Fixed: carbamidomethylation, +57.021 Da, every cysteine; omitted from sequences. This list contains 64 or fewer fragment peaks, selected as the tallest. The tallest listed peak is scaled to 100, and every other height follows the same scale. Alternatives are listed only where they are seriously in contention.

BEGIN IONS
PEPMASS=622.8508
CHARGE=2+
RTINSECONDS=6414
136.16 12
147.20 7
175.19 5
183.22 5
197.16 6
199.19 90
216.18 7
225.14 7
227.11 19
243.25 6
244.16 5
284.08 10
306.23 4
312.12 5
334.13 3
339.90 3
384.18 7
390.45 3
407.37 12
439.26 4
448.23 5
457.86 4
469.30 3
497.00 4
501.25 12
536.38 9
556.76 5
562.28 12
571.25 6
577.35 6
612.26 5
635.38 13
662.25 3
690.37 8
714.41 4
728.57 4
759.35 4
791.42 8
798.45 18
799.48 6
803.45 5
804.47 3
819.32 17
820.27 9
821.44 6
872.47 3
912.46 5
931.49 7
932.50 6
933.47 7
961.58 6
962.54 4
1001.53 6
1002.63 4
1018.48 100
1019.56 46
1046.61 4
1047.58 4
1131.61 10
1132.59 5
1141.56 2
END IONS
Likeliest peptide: LIGYYVEFLK (0.99)
Formula: C63H93N11O15
Bonds covered: 8 of 9
Protein match: Titin isoform X1 (ttn.2, A0AC58GHF7)
Organism: Danio rerio
Observed mass: 1243.687 Da
Interpreted peaks: Imm-Y at 136.16; y1+ at 147.20; a2+ at 199.19; b2+ at 227.11; y2-NH3+ at 243.25; b3+ at 284.08; y3+ at 407.37; y4+ at 536.38; y5+ at 635.38; y6+ at 798.45; y6+ 13C at 799.48; y7+ at 961.58; y7+ 13C at 962.54; y8-NH3+ at 1001.53; y8-NH3+ 13C at 1002.63; y8+ at 1018.48; y8+ 13C at 1019.56; y9+ at 1131.61; y9+ 13C at 1132.59

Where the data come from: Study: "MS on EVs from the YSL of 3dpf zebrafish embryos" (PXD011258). Derived from Danio rerio. Conditions of this sample: material: extracellular vesicles. Proteins were cut into peptides with trypsin. Note that the data were acquired on LTQ Orbitrap with HCD fragmentation. Fragment tolerance: 0.5 m/z.